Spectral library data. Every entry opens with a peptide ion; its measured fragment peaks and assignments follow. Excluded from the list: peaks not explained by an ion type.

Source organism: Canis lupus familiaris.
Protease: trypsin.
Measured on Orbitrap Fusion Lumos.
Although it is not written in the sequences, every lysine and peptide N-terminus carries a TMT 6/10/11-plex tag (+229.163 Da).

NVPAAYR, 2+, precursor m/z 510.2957
136.075 554 imm Y
158.092 172 y1-17
175.119 653 y1
230.170 932 cleaved tag
240.134 215 internal PAA
316.219 214 a1
321.156 263 y2-17
344.214 718 b1
392.195 137 y3-17
415.288 407 a2
443.283 999 b2
501.783 149 prec-17^2
540.338 128 b3
560.284 226 y5-17
577.312 656 y5
583.377 141 a4
611.374 716 b4
654.416 223 a5
676.383 199 y6
682.412 838 b5
817.477 129 a6
845.480 102 b6
Probability: 99%

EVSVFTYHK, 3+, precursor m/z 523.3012
110.071 201 imm H
120.080 275 imm F
136.075 300 imm Y
230.170 310 cleaved tag
301.129 43 internal YH
331.217 39 a1
338.704 70 y3^2
359.214 166 b1
376.276 805 y1
430.285 40 a2
458.282 128 b2
513.334 999 y2
527.303 135 b3-18
545.313 504 b3
616.386 130 a4
626.371 143 b4-18
644.382 524 b4
676.398 164 y3
777.447 104 y4
791.451 294 b5
874.487 111 b6-18
892.497 119 b6
924.518 46 y5
Probability: 99%

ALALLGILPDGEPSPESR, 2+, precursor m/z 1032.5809
175.119 89 y1
227.103 41 internal EP
230.170 295 cleaved tag
262.150 146 y2
273.212 117 a1
301.207 367 b1
386.297 111 a2
399.151 53 internal PDGE
414.291 391 b2
457.333 87 a3
471.221 98 y4-17
485.329 619 b3
488.247 53 y4
598.413 477 b4
672.332 368 y6
711.497 253 b5
768.518 389 b6
840.384 67 y8-18
858.395 999 y8
881.600 230 b7
994.687 168 b8
1070.477 274 y10
1183.561 171 y11
1206.771 76 b10
1296.639 75 y12
1353.662 369 y13
1466.750 175 y14
1579.835 131 y15
1650.868 93 y16
Probability: 99%

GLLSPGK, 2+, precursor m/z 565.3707
230.169 635 cleaved tag
259.196 60 a1
287.191 218 b1
372.280 250 a2
376.275 241 y1
400.275 500 b2
433.297 106 y2
485.364 115 a3
513.360 466 b3
530.350 999 y3
556.365 53 prec-18^2
572.397 92 a4
582.381 59 b4-18
600.392 557 b4
617.382 506 y4
730.466 215 y5
754.466 65 b6
843.552 63 y6
Probability: 99%

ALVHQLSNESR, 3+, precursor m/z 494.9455
101.071 77 imm Q
110.071 524 imm H
158.092 50 y1-17
175.119 139 y1
202.083 50 internal SN
230.170 189 cleaved tag
245.124 54 y2-17
262.151 262 y2
266.125 59 internal HQ
273.213 52 a1
301.208 253 b1
325.713 152 b4^2
331.126 53 internal SNE
386.297 79 a2
389.743 189 b5^2
414.292 740 b2
485.366 133 a3
489.270 64 prec-17^3
505.238 57 y4
513.360 999 b3
592.270 414 y5
622.425 73 a4
650.419 235 b4
687.346 56 y6-18
705.355 340 y6
815.398 49 y7-18
816.390 139 y7-17
833.413 268 y7
Probability: 99%